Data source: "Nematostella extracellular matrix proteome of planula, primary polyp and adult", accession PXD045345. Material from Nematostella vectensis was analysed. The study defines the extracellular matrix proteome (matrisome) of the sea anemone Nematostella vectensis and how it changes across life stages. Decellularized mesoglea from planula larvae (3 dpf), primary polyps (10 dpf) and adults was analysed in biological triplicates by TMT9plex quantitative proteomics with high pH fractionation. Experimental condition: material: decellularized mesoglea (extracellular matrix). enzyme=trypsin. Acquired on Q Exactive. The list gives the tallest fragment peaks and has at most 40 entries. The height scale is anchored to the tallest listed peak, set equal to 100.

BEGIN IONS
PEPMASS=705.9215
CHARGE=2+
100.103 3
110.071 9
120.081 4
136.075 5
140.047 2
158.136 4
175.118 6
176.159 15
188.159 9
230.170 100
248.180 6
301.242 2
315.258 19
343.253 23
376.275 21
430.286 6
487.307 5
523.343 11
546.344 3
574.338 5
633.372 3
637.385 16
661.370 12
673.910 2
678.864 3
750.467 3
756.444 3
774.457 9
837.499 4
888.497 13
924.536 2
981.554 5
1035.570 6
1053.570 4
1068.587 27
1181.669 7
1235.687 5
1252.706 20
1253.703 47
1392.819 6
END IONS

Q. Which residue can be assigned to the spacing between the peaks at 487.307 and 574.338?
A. A gap of 87.031 fits serine (S), residue mass 87.032.

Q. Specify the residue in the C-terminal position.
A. Residue: lysine (K).

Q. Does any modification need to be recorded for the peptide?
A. Yes, as follows: a TMT 6/10/11-plex tag on the N-terminus and a TMT 6/10/11-plex tag on K9.

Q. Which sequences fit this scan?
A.
1. [TMT6plex]-ISGSSINFK[TMT6plex] 0.99

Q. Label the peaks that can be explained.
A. [(120.081, "immonium F"), (230.170, "whole tag"), (315.258, "a1"), (343.253, "b1"), (376.275, "y1"), (430.286, "b2"), (487.307, "b3"), (523.343, "y2"), (546.344, "a4"), (574.338, "b4"), (633.372, "a5"), (637.385, "y3"), (661.370, "b5"), (750.467, "y4"), (756.444, "b6-H2O"), (774.457, "b6"), (837.499, "y5"), (888.497, "b7"), (924.536, "y6"), (981.554, "y7"), (1035.570, "b8"), (1068.587, "y8")]

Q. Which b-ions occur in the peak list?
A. b1, b2, b3, b4, b5, b6, b7 and b8.

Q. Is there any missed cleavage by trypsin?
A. None.

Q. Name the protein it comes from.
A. MAP/microtubule affinity-regulating kinase 3 (NEMVEDRAFT_v1g139527, A7SZV3), residues 632 to 640.

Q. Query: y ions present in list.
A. y1, y2, y3, y4, y5, y6, y7 and y8.